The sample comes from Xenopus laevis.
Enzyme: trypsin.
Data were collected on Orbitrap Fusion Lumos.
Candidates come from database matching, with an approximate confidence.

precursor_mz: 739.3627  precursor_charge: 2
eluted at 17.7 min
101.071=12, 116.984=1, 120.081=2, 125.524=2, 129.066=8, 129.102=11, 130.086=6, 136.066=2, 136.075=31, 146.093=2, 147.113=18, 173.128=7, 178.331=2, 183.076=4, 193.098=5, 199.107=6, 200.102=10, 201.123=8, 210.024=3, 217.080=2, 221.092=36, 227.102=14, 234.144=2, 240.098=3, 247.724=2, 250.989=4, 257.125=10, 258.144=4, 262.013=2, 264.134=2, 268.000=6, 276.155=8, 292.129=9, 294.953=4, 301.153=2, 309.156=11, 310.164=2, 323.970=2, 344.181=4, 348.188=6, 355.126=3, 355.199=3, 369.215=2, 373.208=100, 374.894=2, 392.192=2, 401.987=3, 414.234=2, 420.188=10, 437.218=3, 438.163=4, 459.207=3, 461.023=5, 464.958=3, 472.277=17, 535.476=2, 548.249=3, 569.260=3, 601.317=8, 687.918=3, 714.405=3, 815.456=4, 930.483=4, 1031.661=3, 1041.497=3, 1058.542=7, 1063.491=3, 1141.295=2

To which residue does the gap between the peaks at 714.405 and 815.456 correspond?
gap=101.051; residue=threonine (T); residue mass=101.048

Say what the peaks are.
- y(3), 373.208
- b(2), 221.092
- Imm-Y, 136.075
- y(1), 147.113
- y(4), 472.277
- int PE, 227.102
- Imm-Q, 101.071
- y(1)-18, 129.102
- b(4), 420.188
- int AQ, 200.102
- int QQ, 257.125
- b(3), 292.129
- y(2), 276.155
- int GA, 129.066
- y(5), 601.317
- y(9), 1058.542
- int PE-28, 199.107
- y(1)-17, 130.086
- a(2), 193.098
- y(2)-18, 258.144
- y(7), 815.456
- y(8), 930.483
- int TIE, 344.181
- y(3)-18, 355.199
- int DTIE, 459.207
- b(5), 548.249
- y(9)-17, 1041.497
- y(6), 714.405
- a(4), 392.192
- int DT, 217.080
- a(3), 264.134

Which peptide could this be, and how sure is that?
YGAQQDTIEVPEK (99%)

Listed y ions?
y1, y2, y3, y4, y5, y6, y7, y8 and y9.